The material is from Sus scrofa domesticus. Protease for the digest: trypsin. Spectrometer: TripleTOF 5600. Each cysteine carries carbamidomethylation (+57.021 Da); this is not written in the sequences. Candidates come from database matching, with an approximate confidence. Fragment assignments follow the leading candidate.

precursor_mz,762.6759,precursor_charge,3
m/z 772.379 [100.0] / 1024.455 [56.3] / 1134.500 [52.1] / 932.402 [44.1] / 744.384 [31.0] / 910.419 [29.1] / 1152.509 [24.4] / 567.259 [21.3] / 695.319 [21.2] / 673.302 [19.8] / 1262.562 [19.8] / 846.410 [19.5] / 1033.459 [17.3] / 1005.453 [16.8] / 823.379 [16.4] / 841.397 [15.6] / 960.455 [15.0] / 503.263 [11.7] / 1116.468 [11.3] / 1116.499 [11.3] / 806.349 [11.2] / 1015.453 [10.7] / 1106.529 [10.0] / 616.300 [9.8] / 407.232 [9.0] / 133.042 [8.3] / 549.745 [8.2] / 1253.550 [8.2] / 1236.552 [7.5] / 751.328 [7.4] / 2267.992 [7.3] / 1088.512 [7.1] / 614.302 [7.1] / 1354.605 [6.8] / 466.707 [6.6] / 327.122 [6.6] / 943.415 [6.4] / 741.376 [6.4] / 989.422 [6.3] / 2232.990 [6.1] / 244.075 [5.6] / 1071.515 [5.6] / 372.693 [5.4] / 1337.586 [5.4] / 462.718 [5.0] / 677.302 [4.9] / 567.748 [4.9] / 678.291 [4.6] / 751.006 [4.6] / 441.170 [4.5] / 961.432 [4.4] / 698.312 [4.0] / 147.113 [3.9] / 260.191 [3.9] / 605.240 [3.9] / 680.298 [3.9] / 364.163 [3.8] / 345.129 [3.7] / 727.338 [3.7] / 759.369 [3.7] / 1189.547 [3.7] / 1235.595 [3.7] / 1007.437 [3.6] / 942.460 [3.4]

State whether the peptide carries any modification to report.
Yes. Modification(s): oxidation on M17.

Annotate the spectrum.
147.113  y_1 +K
407.232  y_3 +M[+15.9949]L
567.259  y_4 +C
695.319  y_5 +Q
823.379  y_6 +Q
910.419  y_7 +S
1024.455  y_8 +N
1152.509  y_9 +Q
1253.550  y_10 +T
1354.605  y_11 +T
673.302  b_6
772.379  b_7 +V
932.402  b_8 +C
466.707  b_8(2+)
1033.459  b_9 +T
1134.500  b_10 +T
567.748  b_10(2+)
1262.562  b_11 +Q
503.263  y_4-CH4SO
678.291  y_5-NH3
806.349  y_6-NH3
846.410  y_7-CH4SO
960.455  y_8-CH4SO
1007.437  y_8-NH3
1088.512  y_9-CH4SO
1236.552  y_10-NH3
1337.586  y_11-NH3
1015.453  b_9-H2O
1116.499  b_10-H2O
680.298  b_12-NH3(2+)
133.042  a_1
744.384  a_7
1005.453  a_9

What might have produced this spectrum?
1. CLRGEGVCTTQNSQQCM[+15.9949]LK, 0.99

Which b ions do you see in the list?
b6, b7, b8, b9, b10 and b11.